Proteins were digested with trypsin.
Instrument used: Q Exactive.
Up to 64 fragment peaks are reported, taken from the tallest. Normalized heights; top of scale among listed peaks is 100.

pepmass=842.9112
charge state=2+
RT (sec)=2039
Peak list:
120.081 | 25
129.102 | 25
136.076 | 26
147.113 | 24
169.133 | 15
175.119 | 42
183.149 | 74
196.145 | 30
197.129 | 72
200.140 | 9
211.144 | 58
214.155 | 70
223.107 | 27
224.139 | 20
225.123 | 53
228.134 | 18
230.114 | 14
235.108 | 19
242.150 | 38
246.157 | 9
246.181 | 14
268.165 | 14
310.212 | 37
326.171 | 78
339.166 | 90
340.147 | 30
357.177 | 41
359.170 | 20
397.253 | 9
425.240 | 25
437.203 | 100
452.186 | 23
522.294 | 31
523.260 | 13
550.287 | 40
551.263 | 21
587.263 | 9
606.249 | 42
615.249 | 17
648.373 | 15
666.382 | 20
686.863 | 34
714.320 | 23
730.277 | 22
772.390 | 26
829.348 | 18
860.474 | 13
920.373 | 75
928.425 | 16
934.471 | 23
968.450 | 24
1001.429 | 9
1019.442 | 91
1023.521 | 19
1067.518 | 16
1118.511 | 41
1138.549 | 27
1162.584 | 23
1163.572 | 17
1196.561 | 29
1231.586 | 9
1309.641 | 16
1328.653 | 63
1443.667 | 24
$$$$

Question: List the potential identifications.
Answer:
1. QLDPLVVGQEHYDTA: 99%

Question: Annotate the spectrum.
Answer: 136.076: immonium Y | 183.149: int PL-CO | 211.144: int PL | 214.155: a2 | 224.139: b2-H2O | 225.123: b2-NH3 | 242.150: b2 | 310.212: int PLV | 326.171: int LDP | 339.166: b3-H2O | 340.147: b3-NH3 | 357.177: b3 | 425.240: int DPLV | 437.203: b4-NH3 | 452.186: int GQEH | 550.287: b5-NH3 | 606.249: y5 | 648.373: b6-H2O | 666.382: b6 | 920.373: y8 | 1001.429: y9-H2O | 1019.442: y9 | 1118.511: y10 | 1231.586: y11 | 1328.653: y12 | 1443.667: y13